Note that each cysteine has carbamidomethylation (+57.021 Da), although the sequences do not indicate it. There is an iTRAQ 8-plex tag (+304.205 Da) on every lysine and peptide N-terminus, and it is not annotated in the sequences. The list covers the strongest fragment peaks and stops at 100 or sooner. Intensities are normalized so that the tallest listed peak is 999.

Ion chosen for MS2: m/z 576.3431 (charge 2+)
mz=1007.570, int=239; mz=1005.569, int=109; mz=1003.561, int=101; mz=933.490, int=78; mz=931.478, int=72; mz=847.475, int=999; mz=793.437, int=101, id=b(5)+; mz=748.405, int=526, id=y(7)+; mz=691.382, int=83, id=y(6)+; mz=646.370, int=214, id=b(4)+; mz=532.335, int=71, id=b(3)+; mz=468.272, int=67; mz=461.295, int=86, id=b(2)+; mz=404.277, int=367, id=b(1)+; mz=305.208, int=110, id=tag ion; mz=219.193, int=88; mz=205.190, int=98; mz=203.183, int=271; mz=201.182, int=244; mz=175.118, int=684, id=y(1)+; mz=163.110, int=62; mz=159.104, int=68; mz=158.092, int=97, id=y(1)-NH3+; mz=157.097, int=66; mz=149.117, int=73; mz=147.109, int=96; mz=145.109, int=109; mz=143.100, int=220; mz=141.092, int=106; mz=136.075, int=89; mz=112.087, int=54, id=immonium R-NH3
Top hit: VGANFLAR
Assignment confidence: 99%
Modifications: only the fixed ones | Molecular formula: C45[13C]7H86N15[15N]O13 | Calculated mass: 1150.6765 Da | Measured neutral mass: 1150.672 Da | Stretches of unproven order: L6-A7

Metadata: Proteins were cut into peptides with trypsin. Data acquired on Q Exactive.